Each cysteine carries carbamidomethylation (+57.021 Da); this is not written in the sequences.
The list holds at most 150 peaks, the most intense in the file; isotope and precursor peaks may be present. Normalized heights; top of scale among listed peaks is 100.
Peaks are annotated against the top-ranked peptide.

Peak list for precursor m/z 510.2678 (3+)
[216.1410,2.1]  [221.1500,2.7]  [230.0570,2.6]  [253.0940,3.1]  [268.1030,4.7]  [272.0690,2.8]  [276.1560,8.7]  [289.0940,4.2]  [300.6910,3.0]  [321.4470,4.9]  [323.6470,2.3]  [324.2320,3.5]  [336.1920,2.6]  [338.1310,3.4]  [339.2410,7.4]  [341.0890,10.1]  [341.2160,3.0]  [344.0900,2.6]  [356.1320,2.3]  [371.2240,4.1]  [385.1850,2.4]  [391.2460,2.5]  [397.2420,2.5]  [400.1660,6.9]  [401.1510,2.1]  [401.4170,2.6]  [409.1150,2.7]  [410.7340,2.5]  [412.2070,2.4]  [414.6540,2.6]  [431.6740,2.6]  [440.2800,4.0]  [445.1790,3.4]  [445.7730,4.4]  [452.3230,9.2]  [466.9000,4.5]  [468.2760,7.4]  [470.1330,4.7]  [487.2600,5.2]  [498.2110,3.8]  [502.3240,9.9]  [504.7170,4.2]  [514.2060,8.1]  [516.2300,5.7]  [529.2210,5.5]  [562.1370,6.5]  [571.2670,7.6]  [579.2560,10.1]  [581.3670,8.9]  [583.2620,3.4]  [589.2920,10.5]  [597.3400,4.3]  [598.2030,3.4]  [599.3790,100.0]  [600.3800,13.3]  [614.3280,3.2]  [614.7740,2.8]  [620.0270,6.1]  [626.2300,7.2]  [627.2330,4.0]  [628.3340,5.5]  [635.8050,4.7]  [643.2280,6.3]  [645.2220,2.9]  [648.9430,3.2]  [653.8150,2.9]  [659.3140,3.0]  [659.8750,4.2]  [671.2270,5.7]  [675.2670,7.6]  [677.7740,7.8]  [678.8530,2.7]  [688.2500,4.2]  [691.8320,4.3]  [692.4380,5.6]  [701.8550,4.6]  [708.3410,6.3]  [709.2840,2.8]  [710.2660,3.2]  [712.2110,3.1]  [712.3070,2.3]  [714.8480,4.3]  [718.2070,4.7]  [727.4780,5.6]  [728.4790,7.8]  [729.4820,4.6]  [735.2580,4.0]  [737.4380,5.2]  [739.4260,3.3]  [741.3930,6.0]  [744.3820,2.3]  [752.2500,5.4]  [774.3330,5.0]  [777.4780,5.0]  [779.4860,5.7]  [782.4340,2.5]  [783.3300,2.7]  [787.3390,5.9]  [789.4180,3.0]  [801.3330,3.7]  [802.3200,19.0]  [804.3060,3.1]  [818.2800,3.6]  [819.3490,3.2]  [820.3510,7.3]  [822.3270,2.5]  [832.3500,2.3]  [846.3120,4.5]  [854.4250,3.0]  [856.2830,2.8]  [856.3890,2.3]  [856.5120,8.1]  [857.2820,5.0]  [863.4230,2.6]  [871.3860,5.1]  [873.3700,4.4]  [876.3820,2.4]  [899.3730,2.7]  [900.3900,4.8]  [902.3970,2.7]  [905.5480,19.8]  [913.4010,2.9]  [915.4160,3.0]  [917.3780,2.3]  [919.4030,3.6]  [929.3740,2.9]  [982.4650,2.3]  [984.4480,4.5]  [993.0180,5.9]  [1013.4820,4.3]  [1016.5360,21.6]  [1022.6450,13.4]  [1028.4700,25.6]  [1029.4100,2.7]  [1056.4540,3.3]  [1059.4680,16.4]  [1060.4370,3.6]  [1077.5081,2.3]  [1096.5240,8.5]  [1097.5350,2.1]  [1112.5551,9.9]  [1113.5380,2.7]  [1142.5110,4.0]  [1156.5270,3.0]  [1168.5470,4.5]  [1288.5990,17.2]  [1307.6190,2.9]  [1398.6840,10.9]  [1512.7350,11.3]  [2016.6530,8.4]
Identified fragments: 276.1560 [y2 +EK], 502.3240 [y4 +LL], 599.3790 [y5 +P], 727.4780 [y6 +K], 856.5120 [y7 +E], 1016.5360 [y8 +C], 708.3410 [y11++ +KE(-h2o)C], 802.3200 [b6], 691.8320 [b11++], 371.2240 [y3-H2O], 581.3670 [y5-H2O], 635.8050 [y10-NH3++], 1398.6840 [y11-NH3], 336.1920 [b3-NH3], 913.4010 [b7-NH3], 339.2410 [internal KPL], 400.1660 [internal KE(-h2o)C], 452.3230 [internal KPLL], 600.3800 [y5 M+1]
Ranking: {"LKE(-h2o)CCEKPLLEK": "85%", "another sequence or form": "15%"}
Mass error: +1.7 ppm
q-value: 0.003
Organism: Homo sapiens
Neutral mass: 1527.782 Da
Residues whose order the peaks leave open: K2-C4

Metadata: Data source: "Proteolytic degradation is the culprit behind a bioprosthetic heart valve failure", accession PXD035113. The sample originates from Homo sapiens. The peptides come from proteins digested with trypsin. Acquisition instrument: maXis.